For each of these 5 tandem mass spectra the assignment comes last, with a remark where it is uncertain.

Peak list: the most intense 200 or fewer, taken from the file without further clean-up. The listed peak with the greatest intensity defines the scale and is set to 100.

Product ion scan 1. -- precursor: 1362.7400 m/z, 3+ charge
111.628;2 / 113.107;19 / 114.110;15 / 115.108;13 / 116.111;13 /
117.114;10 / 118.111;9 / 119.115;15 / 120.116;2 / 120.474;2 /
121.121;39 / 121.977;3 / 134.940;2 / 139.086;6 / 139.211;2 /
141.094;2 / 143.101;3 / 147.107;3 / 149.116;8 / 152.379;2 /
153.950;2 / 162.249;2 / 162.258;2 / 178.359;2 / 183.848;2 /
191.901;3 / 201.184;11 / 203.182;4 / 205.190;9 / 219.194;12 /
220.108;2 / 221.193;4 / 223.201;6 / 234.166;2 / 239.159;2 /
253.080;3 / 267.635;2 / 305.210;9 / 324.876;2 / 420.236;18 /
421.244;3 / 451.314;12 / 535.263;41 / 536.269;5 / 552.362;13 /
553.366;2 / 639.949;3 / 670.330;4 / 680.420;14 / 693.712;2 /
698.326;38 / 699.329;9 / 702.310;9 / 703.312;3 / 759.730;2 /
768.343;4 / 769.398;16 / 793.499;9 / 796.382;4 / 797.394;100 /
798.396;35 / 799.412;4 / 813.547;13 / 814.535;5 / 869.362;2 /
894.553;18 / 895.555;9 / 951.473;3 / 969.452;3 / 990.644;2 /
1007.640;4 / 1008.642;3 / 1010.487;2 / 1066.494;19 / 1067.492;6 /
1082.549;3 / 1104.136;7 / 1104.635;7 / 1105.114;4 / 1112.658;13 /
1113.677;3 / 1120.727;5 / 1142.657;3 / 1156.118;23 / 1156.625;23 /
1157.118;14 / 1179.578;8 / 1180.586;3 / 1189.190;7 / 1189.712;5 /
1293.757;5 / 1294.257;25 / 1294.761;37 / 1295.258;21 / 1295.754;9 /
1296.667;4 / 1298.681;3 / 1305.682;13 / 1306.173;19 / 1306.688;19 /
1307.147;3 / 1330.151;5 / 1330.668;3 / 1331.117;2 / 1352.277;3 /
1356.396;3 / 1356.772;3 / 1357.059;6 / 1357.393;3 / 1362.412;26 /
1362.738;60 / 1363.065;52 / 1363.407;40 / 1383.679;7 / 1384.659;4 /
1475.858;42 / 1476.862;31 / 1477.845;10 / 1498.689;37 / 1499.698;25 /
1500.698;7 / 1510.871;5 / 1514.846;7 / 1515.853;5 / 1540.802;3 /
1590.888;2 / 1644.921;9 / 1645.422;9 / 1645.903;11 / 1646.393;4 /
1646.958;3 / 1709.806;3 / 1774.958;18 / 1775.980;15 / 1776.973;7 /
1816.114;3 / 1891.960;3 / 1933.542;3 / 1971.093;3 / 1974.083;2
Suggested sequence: [iTRAQ8plex]-DDYVPGDLGFDPLGLK[iTRAQ8plex]PSDPEELITLQTK[iTRAQ8plex] picked at isotope +1 - near certain
Modifications: an iTRAQ 8-plex tag on the N-terminus, an iTRAQ 8-plex tag on K16 and an iTRAQ 8-plex tag on K29; Calculated monoisotopic mass: 4084.2024 Da; Intensity explained: 65%; Bond coverage: 21 of 28; Source protein: Uncharacterized protein (PTTT1_LOCUS39300, A0A8J9SEX7); Observed mass: 4085.198 Da (M+1 peak)
Peak annotations:
451.314	y1 +K[iTRAQ8plex]
552.362	y2 +T
680.420	y3 +Q
793.499	y4 +L
894.553	y5 +T
1007.640	y6 +I
1120.727	y7 +L
1475.858	y10 +PEE
1590.888	y11 +D
1774.958	y13 +PS
1104.136	y14(2+) +K[iTRAQ8plex]
1189.190	y16(2+) +GL
1294.257	y18(2+) +PL
1644.921	y25(2+)
420.236	b1 +[iTRAQ8plex]-D
535.263	b2 +D
698.326	b3 +Y
797.394	b4 +V
951.473	b6 +PG
1066.494	b7 +D
1179.578	b8 +L
1383.679	b10 +GF
1498.689	b11 +D
1156.118	b16(2+)
1305.682	b19(2+) +PSD
1296.667	b19-18(2+)
670.330	a3
769.398	a4
1356.396	precursor-18(3+)
813.547	int. PLGLK[iTRAQ8plex]
305.210	cleaved tag
113.107	reporter
114.110	reporter
115.108	reporter
116.111	reporter
117.114	reporter
118.111	reporter
119.115	reporter
120.116	reporter
121.121	reporter
536.269	b2 isotope
553.366	y2 isotope
699.329	b3 isotope
798.396	b4 isotope
895.555	y5 isotope
1008.642	y6 isotope
1067.492	b7 isotope
1104.635	y14(2+) isotope
1156.625	b16(2+) isotope
1157.118	b16(2+) 2nd isotope
1180.586	b8 isotope
1294.761	y18(2+) isotope
1295.258	y18(2+) 2nd isotope
1295.754	y18(2+) 3rd isotope
1306.173	b19(2+) isotope
1476.862	y10 isotope
1499.698	b11 isotope
1500.698	b11 2nd isotope
1645.422	y25(2+) isotope

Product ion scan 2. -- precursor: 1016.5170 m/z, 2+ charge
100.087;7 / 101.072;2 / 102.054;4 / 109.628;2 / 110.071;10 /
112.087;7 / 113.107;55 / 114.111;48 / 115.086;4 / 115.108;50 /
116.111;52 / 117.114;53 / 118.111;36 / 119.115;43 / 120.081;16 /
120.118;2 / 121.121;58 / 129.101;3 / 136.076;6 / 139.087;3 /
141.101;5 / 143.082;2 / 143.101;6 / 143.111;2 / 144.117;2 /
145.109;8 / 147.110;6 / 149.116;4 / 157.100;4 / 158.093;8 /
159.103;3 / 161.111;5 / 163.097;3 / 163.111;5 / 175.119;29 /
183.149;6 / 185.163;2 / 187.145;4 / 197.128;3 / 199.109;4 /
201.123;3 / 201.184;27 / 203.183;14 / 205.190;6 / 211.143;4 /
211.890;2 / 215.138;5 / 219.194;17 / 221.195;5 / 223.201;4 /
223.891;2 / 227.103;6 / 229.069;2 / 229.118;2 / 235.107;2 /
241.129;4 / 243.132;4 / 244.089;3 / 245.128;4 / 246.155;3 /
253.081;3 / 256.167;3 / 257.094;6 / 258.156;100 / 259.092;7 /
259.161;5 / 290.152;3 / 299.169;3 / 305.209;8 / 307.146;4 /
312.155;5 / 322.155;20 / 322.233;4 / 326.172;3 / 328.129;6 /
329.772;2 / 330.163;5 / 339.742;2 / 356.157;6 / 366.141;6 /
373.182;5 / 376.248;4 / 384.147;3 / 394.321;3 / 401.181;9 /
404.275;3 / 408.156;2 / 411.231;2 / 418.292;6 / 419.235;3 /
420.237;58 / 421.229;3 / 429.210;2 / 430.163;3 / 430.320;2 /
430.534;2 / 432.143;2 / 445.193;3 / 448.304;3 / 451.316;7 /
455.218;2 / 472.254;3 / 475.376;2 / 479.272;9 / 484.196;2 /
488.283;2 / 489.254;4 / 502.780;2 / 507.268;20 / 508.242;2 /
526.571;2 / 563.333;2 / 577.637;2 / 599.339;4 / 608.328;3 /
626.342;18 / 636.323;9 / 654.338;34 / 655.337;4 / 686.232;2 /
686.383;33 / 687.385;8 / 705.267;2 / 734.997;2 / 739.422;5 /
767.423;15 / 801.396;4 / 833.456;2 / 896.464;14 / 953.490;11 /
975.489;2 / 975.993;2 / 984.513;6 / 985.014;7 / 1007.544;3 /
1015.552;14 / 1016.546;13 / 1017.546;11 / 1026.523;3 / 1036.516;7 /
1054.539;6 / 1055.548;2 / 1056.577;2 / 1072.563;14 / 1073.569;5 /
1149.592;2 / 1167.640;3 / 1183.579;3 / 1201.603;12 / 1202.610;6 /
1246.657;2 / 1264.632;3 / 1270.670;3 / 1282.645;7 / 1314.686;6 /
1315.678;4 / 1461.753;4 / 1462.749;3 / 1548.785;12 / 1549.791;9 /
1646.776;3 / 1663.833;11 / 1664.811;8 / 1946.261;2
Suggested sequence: [iTRAQ8plex]-DSFIEGTIDTLVN[Deamidated]M[Oxidation]R - likely; else [iTRAQ8plex]-DSFIEGTIDTLVNM[Oxidation]R picked at isotope +1 - long shot
Deamidation and a 13C precursor both add about 1 Da.
Source protein: Leucine-rich repeat-containing N-terminal plant-type domain-containing protein (PHATRDRAFT_45679, B7FYI1); Observed mass: 2031.019 Da
Peak annotations, assuming the first:
175.119	y1 +R
322.155	y2 +M[Oxidation]
420.237	b1 +[iTRAQ8plex]-D
507.268	b2 +S
654.338	b3 +F
767.423	b4 +I
896.464	b5 +E
953.490	b6 +G
1054.539	b7 +T
1167.640	b8 +I
1282.645	b9 +D
158.093	y1-17
258.156	y2-64
373.182	y3-64
472.254	y4-64
686.383	y6-64
1072.563	y10-64
1201.603	y11-64
1314.686	y12-64
1461.753	y13-64
1548.785	y14-64
489.254	b2-18
636.323	b3-18
1036.516	b7-18
1149.592	b8-18
1264.632	b9-18
479.272	a2
626.342	a3
984.513	precursor-64(2+)
312.155	int. TID-18
330.163	int. TID
102.054	E immonium
112.087	R-17 immonium
113.107	reporter
114.111	reporter
115.108	reporter
116.111	reporter
117.114	reporter
118.111	reporter
119.115	reporter
120.118	reporter
121.121	reporter
259.161	y2-64 isotope
655.337	b3 isotope
687.385	y6-64 isotope
985.014	precursor-64(2+) isotope
1055.548	b7 isotope
1073.569	y10-64 isotope
1202.610	y11-64 isotope
1315.678	y12-64 isotope
1462.749	y13-64 isotope
1549.791	y14-64 isotope

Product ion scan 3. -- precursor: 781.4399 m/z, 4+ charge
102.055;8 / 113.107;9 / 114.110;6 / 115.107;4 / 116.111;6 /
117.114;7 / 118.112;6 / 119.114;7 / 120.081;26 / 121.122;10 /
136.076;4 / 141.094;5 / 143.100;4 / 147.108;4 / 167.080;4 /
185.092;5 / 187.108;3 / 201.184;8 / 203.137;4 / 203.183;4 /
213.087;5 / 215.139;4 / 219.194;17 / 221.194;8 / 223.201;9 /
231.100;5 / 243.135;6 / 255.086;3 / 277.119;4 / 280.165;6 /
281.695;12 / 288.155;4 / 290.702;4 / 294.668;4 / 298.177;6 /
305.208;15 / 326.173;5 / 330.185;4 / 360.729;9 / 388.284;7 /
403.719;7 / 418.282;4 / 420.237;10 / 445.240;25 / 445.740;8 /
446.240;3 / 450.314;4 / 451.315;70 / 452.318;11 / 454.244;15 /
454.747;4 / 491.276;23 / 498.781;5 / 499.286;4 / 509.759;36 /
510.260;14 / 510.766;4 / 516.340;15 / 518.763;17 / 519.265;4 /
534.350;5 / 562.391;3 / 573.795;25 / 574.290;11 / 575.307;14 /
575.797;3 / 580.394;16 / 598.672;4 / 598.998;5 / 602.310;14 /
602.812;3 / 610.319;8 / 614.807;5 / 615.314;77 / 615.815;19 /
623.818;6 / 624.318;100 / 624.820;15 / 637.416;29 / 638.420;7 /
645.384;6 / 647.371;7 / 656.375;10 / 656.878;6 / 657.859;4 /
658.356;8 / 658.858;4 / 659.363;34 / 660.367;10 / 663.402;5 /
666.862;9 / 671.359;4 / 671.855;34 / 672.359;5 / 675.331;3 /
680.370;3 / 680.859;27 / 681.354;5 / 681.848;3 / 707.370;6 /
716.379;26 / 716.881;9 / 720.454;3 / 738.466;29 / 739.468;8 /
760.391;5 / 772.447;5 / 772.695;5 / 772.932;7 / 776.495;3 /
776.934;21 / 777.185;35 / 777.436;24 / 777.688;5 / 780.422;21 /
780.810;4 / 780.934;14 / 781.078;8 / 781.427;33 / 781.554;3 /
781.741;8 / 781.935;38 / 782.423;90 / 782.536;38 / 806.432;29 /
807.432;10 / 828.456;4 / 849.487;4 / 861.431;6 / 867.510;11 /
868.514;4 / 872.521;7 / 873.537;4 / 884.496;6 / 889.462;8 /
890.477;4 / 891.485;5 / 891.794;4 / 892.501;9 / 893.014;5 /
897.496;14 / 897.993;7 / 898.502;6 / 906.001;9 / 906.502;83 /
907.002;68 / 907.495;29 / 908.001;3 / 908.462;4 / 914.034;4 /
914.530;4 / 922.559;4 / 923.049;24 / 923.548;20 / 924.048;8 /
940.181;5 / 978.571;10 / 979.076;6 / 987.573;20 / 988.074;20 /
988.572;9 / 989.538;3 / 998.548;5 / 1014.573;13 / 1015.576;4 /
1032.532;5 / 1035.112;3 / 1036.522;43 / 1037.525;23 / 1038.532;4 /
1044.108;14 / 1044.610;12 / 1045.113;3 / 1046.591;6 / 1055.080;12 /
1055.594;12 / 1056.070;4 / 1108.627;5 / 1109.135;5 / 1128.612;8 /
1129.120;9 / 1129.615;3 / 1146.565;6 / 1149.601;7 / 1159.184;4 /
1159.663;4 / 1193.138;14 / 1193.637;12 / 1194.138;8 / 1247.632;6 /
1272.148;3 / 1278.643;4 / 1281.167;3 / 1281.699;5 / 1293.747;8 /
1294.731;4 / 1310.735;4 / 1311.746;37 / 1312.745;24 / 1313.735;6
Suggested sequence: no confident match
Observed mass: 3121.730 Da

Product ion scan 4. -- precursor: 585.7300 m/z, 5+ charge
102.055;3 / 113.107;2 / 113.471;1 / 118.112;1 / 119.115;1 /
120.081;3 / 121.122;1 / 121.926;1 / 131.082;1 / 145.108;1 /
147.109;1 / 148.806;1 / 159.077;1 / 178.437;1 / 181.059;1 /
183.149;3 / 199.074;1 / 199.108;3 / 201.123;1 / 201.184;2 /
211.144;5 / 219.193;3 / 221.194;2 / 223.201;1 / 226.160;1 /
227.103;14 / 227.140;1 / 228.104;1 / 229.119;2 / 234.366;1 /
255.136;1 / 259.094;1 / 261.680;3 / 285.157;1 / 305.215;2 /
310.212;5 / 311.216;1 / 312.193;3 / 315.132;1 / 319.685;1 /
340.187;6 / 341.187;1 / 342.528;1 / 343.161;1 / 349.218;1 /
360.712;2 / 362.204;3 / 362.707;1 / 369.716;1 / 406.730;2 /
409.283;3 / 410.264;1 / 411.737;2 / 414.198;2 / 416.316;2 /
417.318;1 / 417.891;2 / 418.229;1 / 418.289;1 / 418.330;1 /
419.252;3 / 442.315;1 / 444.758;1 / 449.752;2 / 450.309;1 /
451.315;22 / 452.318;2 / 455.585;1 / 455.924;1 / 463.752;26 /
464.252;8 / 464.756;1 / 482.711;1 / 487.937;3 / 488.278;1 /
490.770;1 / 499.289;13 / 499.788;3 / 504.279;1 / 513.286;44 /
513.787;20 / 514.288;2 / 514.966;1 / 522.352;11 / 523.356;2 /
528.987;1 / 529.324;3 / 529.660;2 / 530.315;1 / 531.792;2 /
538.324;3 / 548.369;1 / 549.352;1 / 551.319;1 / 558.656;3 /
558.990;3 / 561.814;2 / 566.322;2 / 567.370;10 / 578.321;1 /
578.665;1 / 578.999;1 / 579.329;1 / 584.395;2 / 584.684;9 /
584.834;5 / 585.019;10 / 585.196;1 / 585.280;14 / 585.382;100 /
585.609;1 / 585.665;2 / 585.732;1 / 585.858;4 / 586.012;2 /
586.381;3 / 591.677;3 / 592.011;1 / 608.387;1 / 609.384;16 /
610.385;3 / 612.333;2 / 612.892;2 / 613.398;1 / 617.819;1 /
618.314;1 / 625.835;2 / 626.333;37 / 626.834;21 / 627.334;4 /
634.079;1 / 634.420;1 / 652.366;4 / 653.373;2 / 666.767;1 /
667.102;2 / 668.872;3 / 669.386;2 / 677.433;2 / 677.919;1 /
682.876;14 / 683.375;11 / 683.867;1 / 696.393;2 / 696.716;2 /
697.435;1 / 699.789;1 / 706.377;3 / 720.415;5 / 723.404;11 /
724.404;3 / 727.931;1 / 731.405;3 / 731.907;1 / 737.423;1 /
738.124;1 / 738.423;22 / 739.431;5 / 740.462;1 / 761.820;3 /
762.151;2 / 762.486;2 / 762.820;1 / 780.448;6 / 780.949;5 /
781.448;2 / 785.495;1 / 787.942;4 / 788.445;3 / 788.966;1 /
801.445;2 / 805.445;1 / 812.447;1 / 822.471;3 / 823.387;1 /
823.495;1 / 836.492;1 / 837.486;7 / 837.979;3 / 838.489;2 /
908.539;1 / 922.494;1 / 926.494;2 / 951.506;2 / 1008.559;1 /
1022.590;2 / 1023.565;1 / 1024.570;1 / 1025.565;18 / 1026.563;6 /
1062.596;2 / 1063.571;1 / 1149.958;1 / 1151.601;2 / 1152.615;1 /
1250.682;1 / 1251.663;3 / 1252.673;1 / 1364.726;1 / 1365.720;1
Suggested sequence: [iTRAQ8plex]-GHVVDNVPEIPLVVENAVESAK[iTRAQ8plex] picked at isotope +1 - near certain
Modifications: an iTRAQ 8-plex tag on the N-terminus and an iTRAQ 8-plex tag on K22; Calculated monoisotopic mass: 2922.6276 Da; Intensity explained: 59%; Bond coverage: 19 of 21; Observed mass: 2923.614 Da (M+1 peak)
Peak annotations:
451.315	y1 +K[iTRAQ8plex]
226.160	y1(2+)
522.352	y2 +A
261.680	y2(2+)
609.384	y3 +S
738.423	y4 +E
369.716	y4(2+)
837.486	y5 +V
419.252	y5(2+)
908.539	y6 +A
1022.590	y7 +N
1151.601	y8 +E
1250.682	y9 +V
625.835	y9(2+)
780.448	y12(2+) +PLV
499.289	b2 +[iTRAQ8plex]-GH
697.435	b4 +VV
349.218	b4(2+)
812.447	b5 +D
406.730	b5(2+)
926.494	b6 +N
463.752	b6(2+)
1025.565	b7 +V
513.286	b7(2+)
561.814	b8(2+) +P
1251.663	b9 +E
626.333	b9(2+)
1364.726	b10 +I
682.876	b10(2+)
731.405	b11(2+) +P
787.942	b12(2+) +L
1008.559	b16(2+)
720.415	y4-18
360.712	y4-18(2+)
723.404	y11-17(2+)
504.279	b7-18(2+)
617.819	b9-17(2+)
131.082	int. SA-28
159.077	int. SA
183.149	int. IP-28
199.108	int. PE-28
201.123	int. VE-28
211.144	int. IP
227.103	int. PE
229.119	int. VE
285.157	int. NAV
310.212	int. PLV
340.187	int. PEI
343.161	int. VEN
414.198	int. VENA
538.324	int. PLVVE
652.366	int. PLVVEN
102.055	E immonium
113.107	reporter
118.112	reporter
119.115	reporter
121.122	reporter
228.104	int. PE isotope
311.216	int. PLV isotope
341.187	int. PEI isotope
452.318	y1 isotope
464.252	b6(2+) isotope
464.756	b6(2+) 2nd isotope
513.787	b7(2+) isotope
514.288	b7(2+) 2nd isotope
523.356	y2 isotope
610.385	y3 isotope
626.834	b9(2+) isotope
627.334	b9(2+) 2nd isotope
653.373	int. PLVVEN isotope
683.375	b10(2+) isotope
731.907	b11(2+) isotope
739.431	y4 isotope
780.949	y12(2+) isotope
781.448	y12(2+) 2nd isotope
788.445	b12(2+) isotope
838.489	y5 isotope
1026.563	b7 isotope
1252.673	b9 isotope
1365.720	b10 isotope

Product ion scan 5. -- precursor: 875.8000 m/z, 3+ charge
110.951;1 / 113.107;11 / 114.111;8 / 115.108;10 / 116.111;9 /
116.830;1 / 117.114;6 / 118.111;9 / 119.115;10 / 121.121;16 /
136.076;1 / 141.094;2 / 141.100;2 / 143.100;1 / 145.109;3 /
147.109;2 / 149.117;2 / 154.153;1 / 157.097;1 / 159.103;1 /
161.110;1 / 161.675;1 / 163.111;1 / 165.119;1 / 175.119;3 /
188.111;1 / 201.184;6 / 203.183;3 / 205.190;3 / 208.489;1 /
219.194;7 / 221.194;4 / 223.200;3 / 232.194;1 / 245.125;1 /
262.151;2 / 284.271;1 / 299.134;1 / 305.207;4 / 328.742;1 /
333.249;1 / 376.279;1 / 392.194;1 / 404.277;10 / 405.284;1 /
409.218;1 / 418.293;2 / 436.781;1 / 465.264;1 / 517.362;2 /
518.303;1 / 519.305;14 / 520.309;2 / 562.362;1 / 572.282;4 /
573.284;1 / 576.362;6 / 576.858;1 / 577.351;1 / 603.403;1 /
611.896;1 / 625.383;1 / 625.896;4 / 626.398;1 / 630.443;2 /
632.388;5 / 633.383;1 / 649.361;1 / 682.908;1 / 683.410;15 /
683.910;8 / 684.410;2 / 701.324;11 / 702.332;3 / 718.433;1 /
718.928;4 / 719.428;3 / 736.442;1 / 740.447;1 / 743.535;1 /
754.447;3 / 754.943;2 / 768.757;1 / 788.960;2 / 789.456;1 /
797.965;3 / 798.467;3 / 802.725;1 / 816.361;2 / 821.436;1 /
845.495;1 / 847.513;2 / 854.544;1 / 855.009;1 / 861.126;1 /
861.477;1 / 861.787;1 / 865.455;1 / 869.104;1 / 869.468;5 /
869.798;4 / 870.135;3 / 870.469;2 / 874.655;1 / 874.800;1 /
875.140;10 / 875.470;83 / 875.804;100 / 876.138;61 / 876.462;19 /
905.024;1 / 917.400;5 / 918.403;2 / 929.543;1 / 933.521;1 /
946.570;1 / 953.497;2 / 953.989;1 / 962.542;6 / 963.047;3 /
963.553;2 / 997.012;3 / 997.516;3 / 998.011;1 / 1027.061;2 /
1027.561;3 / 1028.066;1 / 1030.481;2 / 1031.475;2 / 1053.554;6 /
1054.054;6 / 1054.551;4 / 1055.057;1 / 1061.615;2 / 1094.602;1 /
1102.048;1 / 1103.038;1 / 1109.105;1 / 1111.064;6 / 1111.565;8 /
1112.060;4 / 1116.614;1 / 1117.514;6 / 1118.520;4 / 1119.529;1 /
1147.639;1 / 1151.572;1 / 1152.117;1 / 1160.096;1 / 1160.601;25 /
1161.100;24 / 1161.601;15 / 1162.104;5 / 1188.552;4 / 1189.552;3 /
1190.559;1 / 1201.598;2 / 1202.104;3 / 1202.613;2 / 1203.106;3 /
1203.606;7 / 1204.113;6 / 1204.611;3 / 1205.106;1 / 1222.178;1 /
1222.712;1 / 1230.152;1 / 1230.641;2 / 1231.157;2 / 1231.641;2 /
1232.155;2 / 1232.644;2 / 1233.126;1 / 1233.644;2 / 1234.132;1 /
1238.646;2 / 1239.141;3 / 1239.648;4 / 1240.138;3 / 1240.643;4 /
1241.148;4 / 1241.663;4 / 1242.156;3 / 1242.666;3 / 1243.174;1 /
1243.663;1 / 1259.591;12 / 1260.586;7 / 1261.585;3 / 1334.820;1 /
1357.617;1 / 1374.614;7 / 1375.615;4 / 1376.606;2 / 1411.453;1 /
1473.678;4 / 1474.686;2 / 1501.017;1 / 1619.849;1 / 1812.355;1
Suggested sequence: [iTRAQ8plex]-VDISK[iTRAQ8plex]VDAASITDEYFSR picked at isotope +1 - near certain
Modifications: an iTRAQ 8-plex tag on the N-terminus and an iTRAQ 8-plex tag on K5; Calculated monoisotopic mass: 2623.3955 Da; Intensity explained: 68%; Bond coverage: 17 of 17; Source protein: 60S ribosomal protein L6 (PTTT1_LOCUS46281, A0A8J9TCI9); Observed mass: 2624.378 Da (M+1 peak)
Peak annotations:
175.119	y1 +R
262.151	y2 +S
409.218	y3 +F
572.282	y4 +Y
701.324	y5 +E
816.361	y6 +D
917.400	y7 +T
1030.481	y8 +I
1117.514	y9 +S
1188.552	y10 +A
1259.591	y11 +A
1374.614	y12 +D
1473.678	y13 +V
953.497	y14(2+) +K[iTRAQ8plex]
997.012	y15(2+) +S
1053.554	y16(2+) +I
1111.064	y17(2+) +D
404.277	b1 +[iTRAQ8plex]-V
519.305	b2 +D
632.388	b3 +I
576.362	b5(2+) +SK[iTRAQ8plex]
625.896	b6(2+) +V
683.410	b7(2+) +D
718.928	b8(2+) +A
754.447	b9(2+) +A
797.965	b10(2+) +S
905.024	b12(2+) +IT
962.542	b13(2+) +D
1027.061	b14(2+) +E
245.125	y2-17
392.194	y3-17
1102.048	y17-18(2+)
788.960	b10-18(2+)
845.495	b11-18(2+)
376.279	a1
869.468	precursor-18(3+)
875.470	precursor(3+)
718.433	int. K[iTRAQ8plex]VDA
136.076	Y immonium
113.107	reporter
114.111	reporter
115.108	reporter
116.111	reporter
117.114	reporter
118.111	reporter
119.115	reporter
121.121	reporter
405.284	b1 isotope
520.309	b2 isotope
573.284	y4 isotope
626.398	b6(2+) isotope
683.910	b7(2+) isotope
684.410	b7(2+) 2nd isotope
702.332	y5 isotope
719.428	b8(2+) isotope
754.943	b9(2+) isotope
789.456	b10-18(2+) isotope
798.467	b10(2+) isotope
869.798	precursor-18(3+) isotope
870.135	precursor-18(3+) 2nd isotope
870.469	precursor-18(3+) 3rd isotope
875.804	precursor(3+) isotope
876.138	precursor(3+) 2nd isotope
918.403	y7 isotope
963.047	b13(2+) isotope
963.553	b13(2+) 2nd isotope
997.516	y15(2+) isotope
998.011	y15(2+) 2nd isotope
1027.561	b14(2+) isotope
1028.066	b14(2+) 2nd isotope
1054.054	y16(2+) isotope
1054.551	y16(2+) 2nd isotope
1055.057	y16(2+) 3rd isotope
1111.565	y17(2+) isotope
1112.060	y17(2+) 2nd isotope
1118.520	y9 isotope
1119.529	y9 2nd isotope
1189.552	y10 isotope
1190.559	y10 2nd isotope
1260.586	y11 isotope
1261.585	y11 2nd isotope
1375.615	y12 isotope
1474.686	y13 isotope

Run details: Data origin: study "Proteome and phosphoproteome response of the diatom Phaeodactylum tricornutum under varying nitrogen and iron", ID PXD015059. The sample material stems from Phaeodactylum tricornutum. The peptides result from digestion with trypsin. Instrument used: LTQ Orbitrap Velos.